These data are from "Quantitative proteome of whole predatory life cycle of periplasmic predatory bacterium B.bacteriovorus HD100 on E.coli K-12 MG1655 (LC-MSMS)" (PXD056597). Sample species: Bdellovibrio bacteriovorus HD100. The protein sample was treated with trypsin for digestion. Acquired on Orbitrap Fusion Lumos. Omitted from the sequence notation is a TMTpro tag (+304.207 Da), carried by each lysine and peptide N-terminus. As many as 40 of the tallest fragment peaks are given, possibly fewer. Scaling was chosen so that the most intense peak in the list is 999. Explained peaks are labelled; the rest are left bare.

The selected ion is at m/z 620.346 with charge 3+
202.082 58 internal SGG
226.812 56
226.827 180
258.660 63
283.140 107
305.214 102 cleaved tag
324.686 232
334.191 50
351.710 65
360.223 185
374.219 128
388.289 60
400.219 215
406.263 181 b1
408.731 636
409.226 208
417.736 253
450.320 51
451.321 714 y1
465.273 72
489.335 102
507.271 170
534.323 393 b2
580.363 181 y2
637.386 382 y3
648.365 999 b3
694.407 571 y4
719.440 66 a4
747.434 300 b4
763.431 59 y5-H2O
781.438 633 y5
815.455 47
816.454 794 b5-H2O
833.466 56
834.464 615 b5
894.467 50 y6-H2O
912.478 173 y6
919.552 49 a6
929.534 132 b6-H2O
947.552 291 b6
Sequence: TQNVSLMSGGEK
Est. probability: 99%
Modified residues: only the fixed ones
Chemical formula: C66[13C]14H137N17[15N]4O26S
Theoretical neutral mass: 1858.0115 Da
Intensity explained: 70%
Bonds covered: 11 of 11
Order taken from the database: none